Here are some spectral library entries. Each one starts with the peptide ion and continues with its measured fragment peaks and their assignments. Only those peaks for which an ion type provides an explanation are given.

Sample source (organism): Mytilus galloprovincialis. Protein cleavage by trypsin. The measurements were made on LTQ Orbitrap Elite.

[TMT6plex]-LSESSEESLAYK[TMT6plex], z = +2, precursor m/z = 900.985
136.075 42 imm Y
230.170 999 intact tag
304.114 32 internal SES
315.259 191 a1
343.254 190 b1
376.276 267 y1
430.287 87 b2
433.156 33 internal ESSE
531.333 132 a3
539.339 227 y2
559.328 165 b3
610.376 160 y3
618.364 40 a4
646.359 102 b4
705.395 43 a5
715.380 38 b5-H2O
723.461 62 y4
733.392 76 b5
810.491 80 y5
834.443 73 a6
844.420 34 b6-H2O
862.435 144 b6
939.530 43 y6
963.483 86 a7
991.479 262 b7
1050.509 73 a8
1060.498 100 b8-H2O
1078.508 235 b8
1191.597 109 b9
1262.632 112 b10
1800.956 79 parent
Confidence in the match: very high, 99%

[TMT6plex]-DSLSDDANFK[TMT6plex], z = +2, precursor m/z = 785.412
120.081 103 imm F
230.170 999 intact tag
318.095 47 internal SDD
345.197 351 b1
376.275 224 y1
404.233 184 a2
432.229 355 b2
517.318 111 a3
523.344 172 y2
545.312 109 b3
604.351 44 a4
632.346 58 b4
637.385 80 y3
708.424 122 y4
747.372 280 b5
823.452 60 y5
862.400 497 b6
905.437 54 a7
933.436 70 b7
938.479 50 y6
1019.482 75 a8
1025.503 72 y7
1047.479 150 b8
1225.627 49 y9
Confidence in the match: very high, 99%

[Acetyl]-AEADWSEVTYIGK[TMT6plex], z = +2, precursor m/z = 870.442
102.055 425 imm E
114.056 284 b1
159.092 982 imm W
230.172 742 intact tag
243.098 999 b2
298.106 509 internal EAD-H2O
314.137 630 b3
316.116 687 internal EAD
433.300 829 y2
546.384 575 y3
709.448 673 y4
810.495 406 y5
Confidence in the match: very high, 99%